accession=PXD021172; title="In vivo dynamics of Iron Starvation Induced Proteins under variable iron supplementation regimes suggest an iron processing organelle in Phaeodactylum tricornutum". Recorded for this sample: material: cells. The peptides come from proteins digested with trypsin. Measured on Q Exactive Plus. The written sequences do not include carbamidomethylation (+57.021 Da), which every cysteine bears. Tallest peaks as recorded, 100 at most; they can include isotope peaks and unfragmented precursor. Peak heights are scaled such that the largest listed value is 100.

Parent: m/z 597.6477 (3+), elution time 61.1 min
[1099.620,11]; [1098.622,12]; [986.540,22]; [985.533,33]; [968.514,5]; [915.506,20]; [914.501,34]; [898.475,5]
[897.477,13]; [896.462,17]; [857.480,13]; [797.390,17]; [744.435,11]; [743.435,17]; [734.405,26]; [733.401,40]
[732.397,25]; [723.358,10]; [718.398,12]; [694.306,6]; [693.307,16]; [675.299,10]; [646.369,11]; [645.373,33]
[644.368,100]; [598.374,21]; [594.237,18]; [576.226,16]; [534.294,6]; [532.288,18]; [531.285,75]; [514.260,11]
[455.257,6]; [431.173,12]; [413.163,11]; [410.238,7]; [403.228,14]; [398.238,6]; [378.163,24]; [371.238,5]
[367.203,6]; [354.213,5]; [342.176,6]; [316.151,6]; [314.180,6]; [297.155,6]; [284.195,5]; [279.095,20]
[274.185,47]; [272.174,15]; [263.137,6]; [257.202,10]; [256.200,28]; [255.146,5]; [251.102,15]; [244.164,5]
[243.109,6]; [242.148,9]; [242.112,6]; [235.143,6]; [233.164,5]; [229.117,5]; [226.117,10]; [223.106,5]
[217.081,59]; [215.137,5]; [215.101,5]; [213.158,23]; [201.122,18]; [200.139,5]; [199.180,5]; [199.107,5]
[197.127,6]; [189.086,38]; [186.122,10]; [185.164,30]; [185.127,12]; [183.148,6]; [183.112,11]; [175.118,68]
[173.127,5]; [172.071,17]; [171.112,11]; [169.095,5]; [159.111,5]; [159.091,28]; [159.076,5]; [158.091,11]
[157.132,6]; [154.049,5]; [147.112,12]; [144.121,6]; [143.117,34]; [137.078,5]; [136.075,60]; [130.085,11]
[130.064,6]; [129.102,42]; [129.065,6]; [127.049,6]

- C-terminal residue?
  Arginine, written R.

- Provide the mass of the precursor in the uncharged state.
  1789.921 Da, i.e. (m/z − 1.00728) × 3.

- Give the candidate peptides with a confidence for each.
  SEVDYVIAGNVIQEVR
Match probability: 0.99
Alternatives: none

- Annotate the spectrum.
  129.065 [internal-AG]; 136.075 [imm Y]; 137.078 [imm Y iso1]; 157.132 [internal-IA-CO]; 158.091 [y1-NH3]; 172.071 [internal-GN]; 175.118 [y1]; 185.127 [internal-IA]; 185.164 [internal-VI-CO]; 189.086 [a2]; 201.122 [internal-EV-CO]; 213.158 [internal-VI]; 215.101 [internal-VD]; 217.081 [b2]; 229.117 [internal-EV]; 235.143 [internal-YV-CO]; 242.148 [internal-IQ]; 243.109 [internal-AGN]; 251.102 [internal-DY-CO]; 263.137 [internal-YV]; 274.185 [y2]; 279.095 [internal-DY]; 284.195 [internal-VIA]; 316.151 [b3]; 342.176 [internal-AGNV]; 378.163 [internal-VDY]; 403.228 [y3]; 413.163 [b4-H2O]; 431.173 [b4]; 455.257 [internal-NVIQ]; 514.260 [y4-NH3]; 531.285 [y4]; 532.288 [y4 iso1]; 576.226 [b5-H2O]; 594.237 [b5]; 644.368 [y5]; 645.373 [y5 iso1]; 675.299 [b6-H2O]; 693.307 [b6]; 694.306 [b6 iso1]; 743.435 [y6]; 744.435 [y6 iso1]; 857.480 [y7]; 897.477 [y8-NH3]; 898.475 [y8-NH3 iso1]; 914.501 [y8]; 915.506 [y8 iso1]; 968.514 [y9-NH3]; 985.533 [y9]; 986.540 [y9 iso1]; 1098.622 [y10]; 1099.620 [y10 iso1]

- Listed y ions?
  y1, y2, y3, y4, y5, y6, y7, y8, y9 and y10.

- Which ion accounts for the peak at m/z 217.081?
  That's b2 at m/z 217.081, in other words the first 2 residues (SE), charge 1+.